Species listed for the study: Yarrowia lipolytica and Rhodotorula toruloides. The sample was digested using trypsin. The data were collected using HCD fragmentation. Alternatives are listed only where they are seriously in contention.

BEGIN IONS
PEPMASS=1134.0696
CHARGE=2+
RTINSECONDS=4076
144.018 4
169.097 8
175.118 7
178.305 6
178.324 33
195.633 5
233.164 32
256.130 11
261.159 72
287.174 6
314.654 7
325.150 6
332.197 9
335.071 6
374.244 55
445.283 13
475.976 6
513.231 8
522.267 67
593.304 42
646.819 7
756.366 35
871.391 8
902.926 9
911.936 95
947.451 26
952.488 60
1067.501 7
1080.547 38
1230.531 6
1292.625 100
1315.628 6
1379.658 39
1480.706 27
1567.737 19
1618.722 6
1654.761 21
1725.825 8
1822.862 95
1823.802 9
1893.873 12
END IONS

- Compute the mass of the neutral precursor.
  M = (m/z − 1.00728) × 2 = 2266.125 Da.

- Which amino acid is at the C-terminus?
  That is arginine (R).

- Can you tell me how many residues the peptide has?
  Its length is 21 residues.

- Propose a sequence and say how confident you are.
  LFLAPASSTSPDQPVYAPSYR (very strong)

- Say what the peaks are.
  169.097 = internal AP; 175.118 = y1; 233.164 = a2; 256.130 = internal PAS; 261.159 = b2; 332.197 = internal FLA; 374.244 = b3; 445.283 = b4; 522.267 = y4; 593.304 = y5; 646.819 = y11^2; 756.366 = y6; 902.926 = y17-H2O^2; 911.936 = y17^2; 947.451 = y18^2; 952.488 = y8; 1080.547 = y9; 1292.625 = y11; 1379.658 = y12; 1480.706 = y13; 1567.737 = y14; 1654.761 = y15; 1822.862 = y17

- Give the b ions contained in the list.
  b2, b3 and b4.

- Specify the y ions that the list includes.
  y1, y4, y5, y6, y8, y9, y11, y12, y13, y14, y15, y17 and y18.